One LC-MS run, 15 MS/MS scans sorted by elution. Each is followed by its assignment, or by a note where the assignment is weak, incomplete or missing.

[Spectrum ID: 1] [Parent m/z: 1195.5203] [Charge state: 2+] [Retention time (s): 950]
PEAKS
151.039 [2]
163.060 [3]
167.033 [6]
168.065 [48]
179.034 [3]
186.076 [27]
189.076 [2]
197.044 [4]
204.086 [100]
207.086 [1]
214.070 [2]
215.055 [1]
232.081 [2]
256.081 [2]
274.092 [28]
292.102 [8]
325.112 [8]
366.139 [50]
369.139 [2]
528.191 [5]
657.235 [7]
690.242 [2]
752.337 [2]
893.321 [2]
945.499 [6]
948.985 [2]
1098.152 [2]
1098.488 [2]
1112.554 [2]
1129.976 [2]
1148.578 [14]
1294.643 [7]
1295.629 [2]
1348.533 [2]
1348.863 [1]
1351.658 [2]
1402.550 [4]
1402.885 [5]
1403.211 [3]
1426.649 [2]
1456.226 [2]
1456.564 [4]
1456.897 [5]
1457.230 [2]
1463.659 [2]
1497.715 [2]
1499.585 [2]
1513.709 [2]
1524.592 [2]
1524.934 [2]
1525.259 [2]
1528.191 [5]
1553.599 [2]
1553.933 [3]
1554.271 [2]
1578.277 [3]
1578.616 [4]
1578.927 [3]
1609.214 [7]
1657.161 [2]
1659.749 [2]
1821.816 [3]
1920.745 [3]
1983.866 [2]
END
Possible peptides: not identified

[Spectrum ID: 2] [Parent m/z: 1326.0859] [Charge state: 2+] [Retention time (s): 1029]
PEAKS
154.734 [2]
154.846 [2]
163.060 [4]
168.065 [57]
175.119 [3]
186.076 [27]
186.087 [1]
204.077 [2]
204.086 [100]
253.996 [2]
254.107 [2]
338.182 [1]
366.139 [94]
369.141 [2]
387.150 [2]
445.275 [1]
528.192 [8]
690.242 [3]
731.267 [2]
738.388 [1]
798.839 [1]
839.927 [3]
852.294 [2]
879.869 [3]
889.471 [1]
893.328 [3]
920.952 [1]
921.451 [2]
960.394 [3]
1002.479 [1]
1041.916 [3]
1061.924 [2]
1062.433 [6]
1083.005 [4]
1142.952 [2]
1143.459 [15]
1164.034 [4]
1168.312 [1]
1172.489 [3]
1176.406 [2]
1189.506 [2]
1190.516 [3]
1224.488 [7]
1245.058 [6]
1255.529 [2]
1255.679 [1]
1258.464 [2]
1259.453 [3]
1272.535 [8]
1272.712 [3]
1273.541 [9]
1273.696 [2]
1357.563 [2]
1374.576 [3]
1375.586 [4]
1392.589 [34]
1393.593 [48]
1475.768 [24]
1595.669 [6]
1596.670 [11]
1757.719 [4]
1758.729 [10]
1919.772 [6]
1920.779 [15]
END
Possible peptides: unidentified

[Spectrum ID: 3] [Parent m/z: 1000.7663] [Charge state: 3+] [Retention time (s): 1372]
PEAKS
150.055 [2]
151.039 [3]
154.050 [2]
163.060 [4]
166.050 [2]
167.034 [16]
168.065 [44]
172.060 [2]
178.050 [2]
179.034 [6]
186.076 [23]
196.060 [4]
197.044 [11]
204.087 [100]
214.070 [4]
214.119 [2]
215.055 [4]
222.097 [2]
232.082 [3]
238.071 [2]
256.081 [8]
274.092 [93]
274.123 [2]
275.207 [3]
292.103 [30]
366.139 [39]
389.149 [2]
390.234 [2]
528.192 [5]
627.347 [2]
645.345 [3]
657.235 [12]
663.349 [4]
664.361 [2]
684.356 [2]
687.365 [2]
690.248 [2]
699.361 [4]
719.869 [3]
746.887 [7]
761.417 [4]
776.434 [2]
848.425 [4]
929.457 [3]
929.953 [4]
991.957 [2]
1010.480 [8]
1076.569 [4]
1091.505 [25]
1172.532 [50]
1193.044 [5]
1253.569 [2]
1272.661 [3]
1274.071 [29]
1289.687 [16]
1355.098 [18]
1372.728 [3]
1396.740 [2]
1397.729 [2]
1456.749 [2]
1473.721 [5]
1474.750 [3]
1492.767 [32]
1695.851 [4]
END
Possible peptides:
1) N(HexNAc3Hex5NeuAc1)VTAQIC(cam)IDKK, 0.90
Mods: an N-glycan of composition HexNAc3Hex5NeuAc1 on N1 and carbamidomethylation on C7 | Bonds covered: 5 of 10
Peak labels: 168.065 [HexNAc-2H2O] | 186.076 [HexNAc-H2O] | 204.087 [HexNAc] | 214.119 [b2] | 274.092 [NeuAc-H2O] | 274.123 [int(IC(cam))] | 275.207 [y2] | 292.103 [NeuAc] | 366.139 [HexHexNAc] | 389.149 [int(C(cam)ID)] | 390.234 [y3] | 528.192 [Hex2HexNAc] | 627.347 [b6] | 657.235 [HexHexNAcNeuAc] | 663.349 [y5] | 746.887 [Y1++] | 776.434 [y6] | 848.425 [Y2++] | 929.457 [Y3++] | 929.953 [Y3++ isotope] | 1010.480 [Y4++] | 1076.569 [y9] | 1091.505 [Y5++] | 1289.687 [Y0] | 1492.767 [Y1] | 1695.851 [Y2]

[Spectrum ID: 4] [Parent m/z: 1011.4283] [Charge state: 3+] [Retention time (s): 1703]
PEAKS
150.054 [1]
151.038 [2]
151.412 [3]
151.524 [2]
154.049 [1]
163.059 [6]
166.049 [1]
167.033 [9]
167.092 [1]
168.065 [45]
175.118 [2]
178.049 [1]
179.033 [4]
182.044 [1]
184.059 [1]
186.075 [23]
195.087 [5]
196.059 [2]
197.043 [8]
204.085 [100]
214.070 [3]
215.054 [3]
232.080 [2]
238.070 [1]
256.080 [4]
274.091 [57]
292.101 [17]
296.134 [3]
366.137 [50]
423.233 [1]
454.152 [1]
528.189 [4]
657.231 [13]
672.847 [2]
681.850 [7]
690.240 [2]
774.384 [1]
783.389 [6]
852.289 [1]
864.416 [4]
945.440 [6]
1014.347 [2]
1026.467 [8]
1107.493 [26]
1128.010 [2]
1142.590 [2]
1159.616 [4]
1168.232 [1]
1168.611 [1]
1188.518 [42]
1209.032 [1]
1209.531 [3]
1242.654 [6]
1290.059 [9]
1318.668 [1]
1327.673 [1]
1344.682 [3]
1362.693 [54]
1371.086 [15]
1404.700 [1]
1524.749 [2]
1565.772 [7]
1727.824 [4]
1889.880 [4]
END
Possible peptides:
1) GHTLTLN(HexNAc3Hex6NeuAc1)FTR, 0.90
Mods: an N-glycan of composition HexNAc3Hex6NeuAc1 on N7 | Bonds covered: 4 of 9
Peak labels: 167.092 [a2] | 168.065 [HexNAc-2H2O] | 175.118 [y1] | 186.075 [HexNAc-H2O] | 195.087 [b2] | 204.085 [HexNAc] | 274.091 [NeuAc-H2O] | 292.101 [NeuAc] | 296.134 [b3] | 366.137 [HexHexNAc] | 423.233 [y3] | 528.189 [Hex2HexNAc] | 657.231 [HexHexNAcNeuAc] | 681.850 [Y1++] | 783.389 [Y2++] | 864.416 [Y3++] | 945.440 [Y4++] | 1026.467 [Y5++] | 1159.616 [Y0] | 1362.693 [Y1] | 1565.772 [Y2] | 1727.824 [Y3] | 1889.880 [Y4]

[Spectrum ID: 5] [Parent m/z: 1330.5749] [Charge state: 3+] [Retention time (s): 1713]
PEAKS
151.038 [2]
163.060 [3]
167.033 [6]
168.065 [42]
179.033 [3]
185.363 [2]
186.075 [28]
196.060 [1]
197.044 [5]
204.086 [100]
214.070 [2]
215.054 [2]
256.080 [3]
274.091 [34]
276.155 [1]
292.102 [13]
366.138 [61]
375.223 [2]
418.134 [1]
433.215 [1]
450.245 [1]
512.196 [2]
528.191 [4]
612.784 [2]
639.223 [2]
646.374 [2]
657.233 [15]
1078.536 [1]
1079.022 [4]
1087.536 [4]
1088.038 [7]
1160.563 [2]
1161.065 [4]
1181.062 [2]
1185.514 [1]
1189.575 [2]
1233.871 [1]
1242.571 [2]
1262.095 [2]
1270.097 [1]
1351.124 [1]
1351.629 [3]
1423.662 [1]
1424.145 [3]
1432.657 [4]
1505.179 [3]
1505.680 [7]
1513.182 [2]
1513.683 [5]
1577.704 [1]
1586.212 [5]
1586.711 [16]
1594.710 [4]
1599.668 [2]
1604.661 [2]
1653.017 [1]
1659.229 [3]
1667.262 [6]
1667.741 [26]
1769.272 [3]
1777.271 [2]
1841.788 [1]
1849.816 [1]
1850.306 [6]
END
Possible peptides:
1) QAIHVGN(HexNAc3Hex6Fuc1NeuAc1)QTFNDGTIVEK, 0.90
Mods: an N-glycan of composition HexNAc3Hex6Fuc1NeuAc1 on N7 | Bonds covered: 4 of 17
Peak labels: 168.065 [HexNAc-2H2O] | 186.075 [HexNAc-H2O] | 204.086 [HexNAc] | 274.091 [NeuAc-H2O] | 276.155 [y2] | 292.102 [NeuAc] | 366.138 [HexHexNAc] | 375.223 [y3] | 433.215 [b4-NH3] | 450.245 [b4] | 512.196 [HexHexNAcFuc] | 528.191 [Hex2HexNAc] | 646.374 [y6] | 657.233 [HexHexNAcNeuAc] | 1078.536 [b10-H2O] | 1087.536 [Y1++] | 1088.038 [Y1++ isotope] | 1160.563 [Y1+Fuc++] | 1161.065 [Y1+Fuc++ isotope] | 1262.095 [Y2+Fuc++] | 1270.097 [Y3++] | 1351.124 [Y4++] | 1351.629 [Y4++ isotope]

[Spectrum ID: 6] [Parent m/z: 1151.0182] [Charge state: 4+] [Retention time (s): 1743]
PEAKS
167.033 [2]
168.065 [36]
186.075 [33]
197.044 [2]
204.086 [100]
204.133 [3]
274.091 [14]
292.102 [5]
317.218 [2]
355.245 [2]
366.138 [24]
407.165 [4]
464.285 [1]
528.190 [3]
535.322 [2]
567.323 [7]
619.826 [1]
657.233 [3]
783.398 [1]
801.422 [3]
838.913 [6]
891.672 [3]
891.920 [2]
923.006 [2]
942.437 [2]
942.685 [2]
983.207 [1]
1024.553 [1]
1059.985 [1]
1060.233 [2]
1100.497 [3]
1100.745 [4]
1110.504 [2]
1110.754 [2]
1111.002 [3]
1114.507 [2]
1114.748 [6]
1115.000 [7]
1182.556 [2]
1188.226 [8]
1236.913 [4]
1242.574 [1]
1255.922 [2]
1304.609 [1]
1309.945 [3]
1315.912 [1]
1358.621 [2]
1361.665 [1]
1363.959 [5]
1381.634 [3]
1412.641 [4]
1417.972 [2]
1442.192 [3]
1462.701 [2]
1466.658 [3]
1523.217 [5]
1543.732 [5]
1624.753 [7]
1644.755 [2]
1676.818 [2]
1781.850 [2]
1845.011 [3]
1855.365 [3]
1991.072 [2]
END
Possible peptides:
1) VVRPDSELGERPPEDNQSFQYDHEAFLGK carrying about 1241 Da of N-glycan of unsettled composition, 0.90
Peak labels: 168.065 [HexNAc-2H2O] | 186.075 [HexNAc-H2O] | 204.086 [HexNAc] | 204.133 [y2] | 317.218 [y3] | 355.245 [b3] | 366.138 [HexHexNAc] | 464.285 [y4] | 528.190 [Hex2HexNAc] | 535.322 [y5] | 567.323 [b5] | 619.826 [b11++] | 783.398 [b7] | 801.422 [y7] | 838.913 [b15++] | 1188.226 [Y1+++] | 1236.913 [Y1+Fuc+++] | 1255.922 [Y2+++] | 1304.609 [Y2+Fuc+++] | 1309.945 [Y3+++] | 1363.959 [Y4+++] | 1417.972 [Y5+++] | 1676.818 [b15]

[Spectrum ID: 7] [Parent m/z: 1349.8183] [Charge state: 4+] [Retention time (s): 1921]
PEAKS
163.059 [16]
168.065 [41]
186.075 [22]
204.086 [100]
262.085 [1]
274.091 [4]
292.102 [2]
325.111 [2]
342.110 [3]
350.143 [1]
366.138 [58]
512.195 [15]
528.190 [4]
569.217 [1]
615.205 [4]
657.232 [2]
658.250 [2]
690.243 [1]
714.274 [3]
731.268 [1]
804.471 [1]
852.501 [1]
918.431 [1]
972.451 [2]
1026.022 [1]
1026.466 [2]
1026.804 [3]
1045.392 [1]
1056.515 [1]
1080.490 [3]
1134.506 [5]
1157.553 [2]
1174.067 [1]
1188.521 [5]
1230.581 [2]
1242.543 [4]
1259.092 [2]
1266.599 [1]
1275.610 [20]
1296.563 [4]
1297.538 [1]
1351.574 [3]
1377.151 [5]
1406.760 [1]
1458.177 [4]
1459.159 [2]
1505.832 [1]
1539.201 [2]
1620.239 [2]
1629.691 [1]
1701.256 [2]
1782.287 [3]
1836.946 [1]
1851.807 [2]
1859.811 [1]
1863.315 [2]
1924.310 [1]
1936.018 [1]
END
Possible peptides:
1) LAGKPTHVN(HexNAc6Hex5Fuc1NeuAc3)VSVVMAEVDGTC(cam)Y isolated at M+1, 0.90
Mods: an N-glycan of composition HexNAc6Hex5Fuc1NeuAc3 on N9 and carbamidomethylation on C21 | Bonds covered: 5 of 21
Peak labels: 168.065 [HexNAc-2H2O] | 186.075 [HexNAc-H2O] | 204.086 [HexNAc] | 262.085 [int(TC(cam))] | 274.091 [NeuAc-H2O] | 292.102 [NeuAc] | 342.110 [y2] | 366.138 [HexHexNAc] | 512.195 [HexHexNAcFuc] | 528.190 [Hex2HexNAc] | 615.205 [y5] | 657.232 [HexHexNAcNeuAc] | 714.274 [y6] | 804.471 [b8] | 918.431 [Y2+++] | 972.451 [Y3+++] | 1026.466 [Y4+++] | 1026.804 [Y4+++ isotope] | 1045.392 [y9] | 1080.490 [Y5+++] | 1174.067 [Y0++] | 1275.610 [Y1++] | 1377.151 [Y2++] | 1458.177 [Y3++] | 1539.201 [Y4++] | 1620.239 [Y5++]

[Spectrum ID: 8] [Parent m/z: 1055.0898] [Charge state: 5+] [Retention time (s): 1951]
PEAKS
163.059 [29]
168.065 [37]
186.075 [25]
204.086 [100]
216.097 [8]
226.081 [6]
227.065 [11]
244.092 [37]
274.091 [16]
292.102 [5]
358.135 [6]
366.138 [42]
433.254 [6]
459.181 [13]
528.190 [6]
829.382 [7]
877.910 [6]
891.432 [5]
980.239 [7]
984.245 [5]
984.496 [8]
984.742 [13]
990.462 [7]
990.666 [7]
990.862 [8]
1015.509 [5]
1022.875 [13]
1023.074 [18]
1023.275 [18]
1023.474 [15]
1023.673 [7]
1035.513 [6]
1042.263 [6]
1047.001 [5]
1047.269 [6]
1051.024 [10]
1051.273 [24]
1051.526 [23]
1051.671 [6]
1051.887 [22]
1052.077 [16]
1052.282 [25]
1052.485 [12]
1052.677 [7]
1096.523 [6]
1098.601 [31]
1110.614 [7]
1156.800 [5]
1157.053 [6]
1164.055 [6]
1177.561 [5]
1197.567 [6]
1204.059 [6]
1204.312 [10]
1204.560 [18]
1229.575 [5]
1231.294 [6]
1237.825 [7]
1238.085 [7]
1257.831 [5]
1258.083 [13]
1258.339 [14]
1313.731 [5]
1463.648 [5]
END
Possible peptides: none found

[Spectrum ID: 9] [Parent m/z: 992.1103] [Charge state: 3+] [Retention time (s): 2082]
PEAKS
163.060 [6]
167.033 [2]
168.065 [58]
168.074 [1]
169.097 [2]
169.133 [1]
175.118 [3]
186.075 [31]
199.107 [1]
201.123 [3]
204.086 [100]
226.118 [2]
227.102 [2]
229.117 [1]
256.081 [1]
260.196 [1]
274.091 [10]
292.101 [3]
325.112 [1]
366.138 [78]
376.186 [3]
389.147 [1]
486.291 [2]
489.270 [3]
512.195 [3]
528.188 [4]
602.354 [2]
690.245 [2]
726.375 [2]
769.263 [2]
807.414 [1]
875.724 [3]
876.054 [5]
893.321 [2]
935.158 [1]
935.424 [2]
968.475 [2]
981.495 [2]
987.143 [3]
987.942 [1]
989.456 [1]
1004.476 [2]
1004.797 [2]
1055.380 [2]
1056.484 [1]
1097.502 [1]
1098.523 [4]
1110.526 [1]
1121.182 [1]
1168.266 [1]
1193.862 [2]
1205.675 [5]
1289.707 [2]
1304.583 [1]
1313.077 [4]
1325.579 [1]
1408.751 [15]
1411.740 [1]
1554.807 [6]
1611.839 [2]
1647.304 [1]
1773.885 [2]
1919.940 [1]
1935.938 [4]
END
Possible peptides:
1) LDFIILNETK with an N-glycan of about 1769 Da, composition not settled, 0.90
Peak labels: 168.065 [HexNAc-2H2O] | 186.075 [HexNAc-H2O] | 201.123 [a2] | 204.086 [HexNAc] | 229.117 [b2] | 366.138 [HexHexNAc] | 376.186 [b3] | 489.270 [b4] | 512.195 [HexHexNAcFuc] | 528.188 [Hex2HexNAc] | 602.354 [b5] | 968.475 [Y4++] | 1205.675 [Y0] | 1408.751 [Y1] | 1554.807 [Y1+Fuc] | 1611.839 [Y2] | 1773.885 [Y3] | 1935.938 [Y4]

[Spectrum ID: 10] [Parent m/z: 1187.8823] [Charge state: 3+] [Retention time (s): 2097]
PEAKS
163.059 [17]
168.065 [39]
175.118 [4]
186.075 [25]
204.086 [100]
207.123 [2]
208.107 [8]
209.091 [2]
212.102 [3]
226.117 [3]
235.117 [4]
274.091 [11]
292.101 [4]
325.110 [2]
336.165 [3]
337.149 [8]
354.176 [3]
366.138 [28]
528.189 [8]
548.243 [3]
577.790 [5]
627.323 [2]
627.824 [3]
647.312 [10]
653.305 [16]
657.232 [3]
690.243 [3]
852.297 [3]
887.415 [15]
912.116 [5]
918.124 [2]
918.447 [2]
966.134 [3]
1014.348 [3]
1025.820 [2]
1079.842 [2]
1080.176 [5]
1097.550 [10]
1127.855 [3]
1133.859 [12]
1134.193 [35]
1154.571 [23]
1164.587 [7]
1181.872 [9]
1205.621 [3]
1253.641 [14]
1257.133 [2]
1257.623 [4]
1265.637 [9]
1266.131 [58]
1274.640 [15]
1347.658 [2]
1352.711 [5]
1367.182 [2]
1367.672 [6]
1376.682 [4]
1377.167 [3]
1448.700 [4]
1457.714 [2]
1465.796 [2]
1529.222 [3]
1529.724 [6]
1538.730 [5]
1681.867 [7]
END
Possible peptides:
1) QPQPNVSELVVGPLPHPSYMR with an N-glycan of about 1216 Da, composition not settled, 0.90
Peak labels: 168.065 [HexNAc-2H2O] | 175.118 [y1] | 186.075 [HexNAc-H2O] | 204.086 [HexNAc] | 208.107 [b2-H2O] | 209.091 [b2-NH3] | 212.102 [int(PN)] | 226.117 [b2] | 235.117 [y3++] | 336.165 [b3-H2O] | 337.149 [b3-NH3] | 354.176 [b3] | 366.138 [HexHexNAc] | 528.189 [Hex2HexNAc] | 548.243 [b5-NH3] | 577.790 [y10++] | 627.323 [y11++] | 627.824 [y11++ isotope] | 647.312 [b6-NH3] | 653.305 [y5] | 887.415 [y7] | 1025.820 [Y4+++] | 1079.842 [Y5+++] | 1080.176 [Y5+++ isotope] | 1097.550 [y9] | 1154.571 [y10] | 1253.641 [y11] | 1274.640 [Y1++] | 1352.711 [y12] | 1465.796 [y13] | 1681.867 [y15]

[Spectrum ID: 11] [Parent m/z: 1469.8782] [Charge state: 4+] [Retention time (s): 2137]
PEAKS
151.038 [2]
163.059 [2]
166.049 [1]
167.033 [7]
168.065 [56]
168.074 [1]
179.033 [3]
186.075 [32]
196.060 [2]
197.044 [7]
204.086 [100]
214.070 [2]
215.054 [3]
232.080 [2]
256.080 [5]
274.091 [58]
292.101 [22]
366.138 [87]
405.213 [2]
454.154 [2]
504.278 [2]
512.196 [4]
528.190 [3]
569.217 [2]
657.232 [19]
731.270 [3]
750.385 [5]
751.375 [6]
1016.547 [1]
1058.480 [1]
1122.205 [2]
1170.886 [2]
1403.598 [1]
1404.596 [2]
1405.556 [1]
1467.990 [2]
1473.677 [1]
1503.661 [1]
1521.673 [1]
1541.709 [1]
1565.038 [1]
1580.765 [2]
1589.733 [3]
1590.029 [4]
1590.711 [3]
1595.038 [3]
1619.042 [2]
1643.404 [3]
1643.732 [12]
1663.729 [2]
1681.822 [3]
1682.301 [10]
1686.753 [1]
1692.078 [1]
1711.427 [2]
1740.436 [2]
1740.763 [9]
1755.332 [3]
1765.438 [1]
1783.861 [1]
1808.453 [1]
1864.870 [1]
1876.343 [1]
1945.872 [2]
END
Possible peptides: none found

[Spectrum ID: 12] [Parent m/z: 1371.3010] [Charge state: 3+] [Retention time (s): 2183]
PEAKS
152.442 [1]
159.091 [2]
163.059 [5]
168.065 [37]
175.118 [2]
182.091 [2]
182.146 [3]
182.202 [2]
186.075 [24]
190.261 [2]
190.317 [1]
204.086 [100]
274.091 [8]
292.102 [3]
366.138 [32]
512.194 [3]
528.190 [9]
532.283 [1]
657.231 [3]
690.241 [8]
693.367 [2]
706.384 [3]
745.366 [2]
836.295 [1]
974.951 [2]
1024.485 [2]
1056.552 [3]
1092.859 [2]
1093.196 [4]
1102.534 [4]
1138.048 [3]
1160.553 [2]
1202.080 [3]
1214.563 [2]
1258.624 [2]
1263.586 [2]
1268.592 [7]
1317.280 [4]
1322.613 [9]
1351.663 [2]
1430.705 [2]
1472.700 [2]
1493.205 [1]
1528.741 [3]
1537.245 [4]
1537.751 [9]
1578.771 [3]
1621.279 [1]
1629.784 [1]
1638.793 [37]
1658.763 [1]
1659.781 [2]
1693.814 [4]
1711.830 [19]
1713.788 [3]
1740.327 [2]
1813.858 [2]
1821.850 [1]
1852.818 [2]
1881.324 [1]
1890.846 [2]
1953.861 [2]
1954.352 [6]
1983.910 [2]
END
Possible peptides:
1) VNGTWLQAGVVSWGEGC(cam)AQPNRPGIYTR, glycosylated (about 1038 Da of glycan, composition uncertain), 0.90
Peak labels: 159.091 [Imm-W] | 168.065 [HexNAc-2H2O] | 175.118 [y1] | 186.075 [HexNAc-H2O] | 204.086 [HexNAc] | 366.138 [HexHexNAc] | 512.194 [HexHexNAcFuc] | 528.190 [Hex2HexNAc] | 706.384 [y6] | 745.366 [y13++] | 974.951 [y17++] | 1024.485 [y18++] | 1056.552 [y9-NH3] | 1092.859 [Y1+++] | 1093.196 [Y1+++ isotope] | 1102.534 [y20++] | 1138.048 [y21++] | 1160.553 [Y2+++] | 1202.080 [y22++] | 1214.563 [Y3+++] | 1258.624 [y23++] | 1268.592 [Y4+++] | 1322.613 [Y5+++] | 1351.663 [y24++] | 1430.705 [y26++] | 1472.700 [y13-NH3] | 1537.245 [Y0++] | 1537.751 [Y0++ isotope] | 1638.793 [Y1++] | 1658.763 [y15-NH3] | 1711.830 [Y1+Fuc++] | 1740.327 [Y2++] | 1983.910 [b19-NH3]

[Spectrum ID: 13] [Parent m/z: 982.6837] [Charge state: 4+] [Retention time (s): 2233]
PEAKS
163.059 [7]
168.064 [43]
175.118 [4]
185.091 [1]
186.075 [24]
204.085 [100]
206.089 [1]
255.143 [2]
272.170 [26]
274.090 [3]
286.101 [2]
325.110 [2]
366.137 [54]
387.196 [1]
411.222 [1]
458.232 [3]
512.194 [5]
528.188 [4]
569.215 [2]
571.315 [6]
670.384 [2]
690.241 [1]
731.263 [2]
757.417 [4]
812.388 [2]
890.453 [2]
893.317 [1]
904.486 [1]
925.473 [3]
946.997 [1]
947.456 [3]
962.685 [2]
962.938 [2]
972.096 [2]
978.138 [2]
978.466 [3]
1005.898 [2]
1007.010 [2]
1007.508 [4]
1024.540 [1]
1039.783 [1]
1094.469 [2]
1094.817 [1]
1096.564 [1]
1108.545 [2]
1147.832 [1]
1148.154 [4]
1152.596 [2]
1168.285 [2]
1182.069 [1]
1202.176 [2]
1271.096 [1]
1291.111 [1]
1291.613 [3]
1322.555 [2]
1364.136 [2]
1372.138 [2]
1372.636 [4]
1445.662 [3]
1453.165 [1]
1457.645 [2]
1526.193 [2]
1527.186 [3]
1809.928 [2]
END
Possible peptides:
1) LNDTTLQVLNTWYTK, glycosylated (about 2118 Da of glycan, composition uncertain), 0.90
Peak labels: 168.064 [HexNAc-2H2O] | 186.075 [HexNAc-H2O] | 204.085 [HexNAc] | 366.137 [HexHexNAc] | 411.222 [y3] | 512.194 [HexHexNAcFuc] | 528.188 [Hex2HexNAc] | 812.388 [y6] | 925.473 [y7] | 1007.010 [Y1++] | 1007.508 [y8-NH3] | 1024.540 [y8] | 1108.545 [Y2++] | 1152.596 [y9] | 1809.928 [Y0]

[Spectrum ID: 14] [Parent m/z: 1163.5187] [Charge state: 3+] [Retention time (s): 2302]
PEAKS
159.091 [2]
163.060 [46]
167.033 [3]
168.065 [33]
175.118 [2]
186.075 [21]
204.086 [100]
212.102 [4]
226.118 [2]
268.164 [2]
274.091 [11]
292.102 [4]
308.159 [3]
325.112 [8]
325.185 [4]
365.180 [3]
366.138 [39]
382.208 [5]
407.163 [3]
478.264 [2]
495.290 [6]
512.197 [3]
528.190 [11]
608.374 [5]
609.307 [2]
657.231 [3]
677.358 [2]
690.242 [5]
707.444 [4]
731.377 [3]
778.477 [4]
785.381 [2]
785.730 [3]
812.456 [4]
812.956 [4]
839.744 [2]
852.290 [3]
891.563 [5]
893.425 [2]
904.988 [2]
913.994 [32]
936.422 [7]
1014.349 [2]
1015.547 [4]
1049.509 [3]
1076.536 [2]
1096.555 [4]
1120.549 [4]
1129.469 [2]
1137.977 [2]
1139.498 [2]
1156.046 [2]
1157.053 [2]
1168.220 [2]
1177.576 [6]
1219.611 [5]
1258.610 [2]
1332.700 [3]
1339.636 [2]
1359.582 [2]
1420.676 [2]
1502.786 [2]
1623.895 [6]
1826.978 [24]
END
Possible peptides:
1) NPLGLIVALGENNTAK carrying about 1865 Da of N-glycan of unsettled composition, 0.90
Peak labels: 168.065 [HexNAc-2H2O] | 186.075 [HexNAc-H2O] | 204.086 [HexNAc] | 212.102 [b2] | 268.164 [int(PLG)] | 308.159 [b3-NH3] | 325.185 [b3] | 365.180 [b4-NH3] | 366.138 [HexHexNAc] | 382.208 [b4] | 478.264 [b5-NH3] | 495.290 [b5] | 528.190 [Hex2HexNAc] | 608.374 [b6] | 677.358 [Y2+++] | 707.444 [b7] | 731.377 [Y3+++] | 778.477 [b8] | 812.456 [Y0++] | 812.956 [Y0++ isotope] | 891.563 [b9] | 913.994 [Y1++] | 1096.555 [Y3++] | 1177.576 [Y4++] | 1258.610 [Y5++] | 1623.895 [Y0] | 1826.978 [Y1]

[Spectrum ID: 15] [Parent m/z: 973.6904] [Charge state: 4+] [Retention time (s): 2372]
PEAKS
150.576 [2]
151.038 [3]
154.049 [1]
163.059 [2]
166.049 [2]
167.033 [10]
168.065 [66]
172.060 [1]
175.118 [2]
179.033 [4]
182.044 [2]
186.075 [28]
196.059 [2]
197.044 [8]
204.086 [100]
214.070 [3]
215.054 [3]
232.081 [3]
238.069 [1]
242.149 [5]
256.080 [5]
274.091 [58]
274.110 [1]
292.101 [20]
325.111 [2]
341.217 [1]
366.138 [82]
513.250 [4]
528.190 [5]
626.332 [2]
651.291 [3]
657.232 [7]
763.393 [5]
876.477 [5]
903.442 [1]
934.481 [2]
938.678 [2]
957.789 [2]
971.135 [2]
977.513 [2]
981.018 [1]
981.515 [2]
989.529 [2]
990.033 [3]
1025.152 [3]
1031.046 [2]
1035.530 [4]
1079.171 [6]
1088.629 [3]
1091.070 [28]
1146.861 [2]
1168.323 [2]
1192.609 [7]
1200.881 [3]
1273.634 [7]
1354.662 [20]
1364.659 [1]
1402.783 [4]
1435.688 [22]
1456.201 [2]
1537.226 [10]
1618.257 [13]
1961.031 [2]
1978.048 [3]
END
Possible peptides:
1) NSFN(HexNAc4Hex5NeuAc1)ISNLLVLHLSHNR, 0.90
Mods: an N-glycan of composition HexNAc4Hex5NeuAc1 on N4 | Bonds covered: 7 of 16
Peak labels: 168.065 [HexNAc-2H2O] | 175.118 [y1] | 186.075 [HexNAc-H2O] | 204.086 [HexNAc] | 274.091 [NeuAc-H2O] | 292.101 [NeuAc] | 341.217 [int(NLL)] | 366.138 [HexHexNAc] | 513.250 [y4] | 528.190 [Hex2HexNAc] | 626.332 [y5] | 657.232 [HexHexNAcNeuAc] | 763.393 [y6] | 876.477 [y7] | 903.442 [Y4+++] | 989.529 [Y0++] | 990.033 [Y0++ isotope] | 1088.629 [y9] | 1091.070 [Y1++] | 1192.609 [Y2++] | 1273.634 [Y3++] | 1354.662 [Y4++] | 1402.783 [y12] | 1435.688 [Y5++] | 1978.048 [Y0]

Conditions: The sample was digested using trypsin. MS2 fragmentation method: HCD.